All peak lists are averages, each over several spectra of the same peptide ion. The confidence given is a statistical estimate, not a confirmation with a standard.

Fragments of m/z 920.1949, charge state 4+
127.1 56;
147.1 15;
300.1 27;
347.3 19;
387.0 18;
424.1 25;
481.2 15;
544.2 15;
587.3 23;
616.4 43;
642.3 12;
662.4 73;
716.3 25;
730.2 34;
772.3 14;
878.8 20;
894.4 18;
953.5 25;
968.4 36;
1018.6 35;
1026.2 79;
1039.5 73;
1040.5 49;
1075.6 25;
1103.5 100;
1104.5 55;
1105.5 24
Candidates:
* VWAETFYAMAEN[+0.9840]NVM[+15.9949]FEGILLKPSM[+15.9949]VTPGAEAK, 0.45
* VWAETFYAMAENN[+0.9840]VM[+15.9949]FEGILLKPSM[+15.9949]VTPGAEAK, 0.40
Same sequence; the site is what is uncertain.
Fragment annotation (best match):
  147.1 y1
  347.3 y3
  387.0 y8²⁺
  587.3 b5
  616.4 y12²⁺
  716.3 b6-H2O
  772.3 y8
  878.8 y17²⁺
  968.4 b8
  1026.2 y19²⁺ or b17²⁺
  1075.6 y20²⁺
  1103.5 y11
  1104.5 y11 13C

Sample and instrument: The sample was taken from Zea mays. For these spectra the fragmentation method was HCD. Fragments were measured at unit resolution, so match them within 0.5 m/z.